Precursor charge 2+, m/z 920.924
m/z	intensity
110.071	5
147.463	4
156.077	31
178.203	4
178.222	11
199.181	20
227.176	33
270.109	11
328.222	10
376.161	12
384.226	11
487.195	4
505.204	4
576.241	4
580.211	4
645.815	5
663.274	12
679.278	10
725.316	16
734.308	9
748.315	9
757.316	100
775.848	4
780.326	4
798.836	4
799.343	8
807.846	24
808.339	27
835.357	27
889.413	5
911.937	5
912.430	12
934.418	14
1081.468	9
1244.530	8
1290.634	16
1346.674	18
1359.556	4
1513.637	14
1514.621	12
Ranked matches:
1. LLTPGDYM[Oxidation]VTASAEGYH, almost certain
Mods: oxidation on M8
Theoretical neutral mass: 1839.8349 Da
Bond coverage: 13 of 16
Order not shown by the fragments: P4-G5, G15-Y16
Labelled peaks: 156.077 y1, 376.161 y3, 505.204 y4, 576.241 y5, 663.274 y6, 734.308 y7, 835.357 y8, 934.418 y9, 1081.468 y10, 1244.530 y11, 1359.556 y12, 1513.637 y14, 757.316 y14^2+, 807.846 y15^2+, 227.176 b2, 328.222 b3, 487.195 y4-H2O, 725.316 y14-CH4SO^2+, 748.315 y14-H2O^2+, 775.848 y15-CH4SO^2+, 798.836 y15-H2O^2+, 889.413 b8-H2O, 199.181 a2, 270.109 int(PGD), 580.211 int(PGDYM[Oxidation]), 679.278 int(PGDYM[Oxidation]V), 110.071 Imm-H, 808.339 y15^2+ iso1, 1514.621 y14 iso1

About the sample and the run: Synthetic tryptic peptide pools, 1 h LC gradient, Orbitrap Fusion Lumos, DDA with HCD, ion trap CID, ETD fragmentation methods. Conditions of this sample: run type: standard; material: synthetic tryptic peptide pool. How were the ions fragmented? By HCD. These are synthetic peptides, not a digest.